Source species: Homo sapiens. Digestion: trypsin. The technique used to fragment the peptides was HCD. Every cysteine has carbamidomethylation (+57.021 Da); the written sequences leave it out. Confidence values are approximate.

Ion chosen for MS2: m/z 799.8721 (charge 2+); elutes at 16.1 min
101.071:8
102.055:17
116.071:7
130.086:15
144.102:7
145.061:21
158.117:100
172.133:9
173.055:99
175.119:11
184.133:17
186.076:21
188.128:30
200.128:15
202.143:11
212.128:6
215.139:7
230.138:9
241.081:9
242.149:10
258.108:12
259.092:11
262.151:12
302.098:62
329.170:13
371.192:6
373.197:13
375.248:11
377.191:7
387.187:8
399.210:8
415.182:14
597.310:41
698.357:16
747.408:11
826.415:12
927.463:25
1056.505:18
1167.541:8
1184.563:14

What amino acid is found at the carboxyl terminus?
Arginine, symbol R.

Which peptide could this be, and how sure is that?
[Carbamyl]-EEIQETQTPTHSR
Confidence: 99%

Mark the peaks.
101.071 is Q immonium, 102.055 is E immonium, 145.061 is a1, 173.055 is b1, 175.119 is y1, 242.149 is internal IQ, 258.108 is internal QE, 262.151 is y2, 302.098 is b2, 371.192 is internal EIQ, 387.187 is a3, 399.210 is y3, 415.182 is b3, 597.310 is y5, 698.357 is y6, 826.415 is y7, 927.463 is y8, 1056.505 is y9, 1167.541 is y10-NH3, 1184.563 is y10

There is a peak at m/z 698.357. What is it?
Peak m/z 698.357 -> y6: the last 6 residues (TPTHSR), charge 1+.

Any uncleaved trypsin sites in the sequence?
Count: 0.

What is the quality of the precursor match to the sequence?
Taking 799.8739 as the calculated m/z, the error equals -2.2 ppm.

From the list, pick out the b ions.
b1, b2 and b3.